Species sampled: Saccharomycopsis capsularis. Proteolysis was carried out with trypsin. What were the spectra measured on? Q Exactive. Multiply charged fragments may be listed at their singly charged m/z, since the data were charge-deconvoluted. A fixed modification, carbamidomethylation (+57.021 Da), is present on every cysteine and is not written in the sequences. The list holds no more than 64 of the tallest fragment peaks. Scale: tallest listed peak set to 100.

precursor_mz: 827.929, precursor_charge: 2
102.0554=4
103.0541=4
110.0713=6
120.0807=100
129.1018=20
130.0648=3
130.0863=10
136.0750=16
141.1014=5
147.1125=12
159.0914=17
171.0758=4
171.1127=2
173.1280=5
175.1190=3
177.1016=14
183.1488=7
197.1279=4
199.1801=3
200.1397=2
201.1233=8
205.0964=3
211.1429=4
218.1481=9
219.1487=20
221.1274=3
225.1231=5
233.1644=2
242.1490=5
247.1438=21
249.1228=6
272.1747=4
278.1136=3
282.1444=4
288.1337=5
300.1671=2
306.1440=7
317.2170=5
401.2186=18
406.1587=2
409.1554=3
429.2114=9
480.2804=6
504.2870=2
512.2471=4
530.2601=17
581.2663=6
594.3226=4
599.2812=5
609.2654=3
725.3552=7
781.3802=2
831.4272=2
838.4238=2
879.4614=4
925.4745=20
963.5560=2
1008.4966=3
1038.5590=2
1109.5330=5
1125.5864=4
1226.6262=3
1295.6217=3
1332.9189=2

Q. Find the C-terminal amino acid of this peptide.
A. K, that is, lysine.

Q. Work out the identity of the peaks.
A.
* 120.08 = immonium F
* 129.10 = y1-H2O
* 925.47 = y8
* 401.22 = a4
* 530.26 = b5
* 136.08 = immonium Y
* 177.10 = internal GF-CO
* 147.11 = y1
* 130.09 = y1-NH3
* 218.15 = y2
* 429.21 = b4
* 201.12 = y2-NH3
* 306.14 = internal GFT
* 725.36 = y6
* 249.12 = internal FT
* 480.28 = y4
* 225.12 = b2
* 317.22 = y3
* 599.28 = b6-H2O
* 288.13 = internal GFT-H2O
* 282.14 = b3
* 197.13 = a2
* 512.25 = b5-H2O
* 594.32 = y5
* 1125.59 = y10
* 409.16 = internal MNY
* 205.10 = internal GF
* 1226.63 = y11
* 221.13 = internal FT-CO
* 278.11 = internal NY
* 200.14 = y2-H2O
* 1038.56 = y9
* 171.11 = internal LG

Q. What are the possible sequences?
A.
* (pyro)-QLGFTSISLMNYVAK	secure, 99%

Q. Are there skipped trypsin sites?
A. Zero missed sites.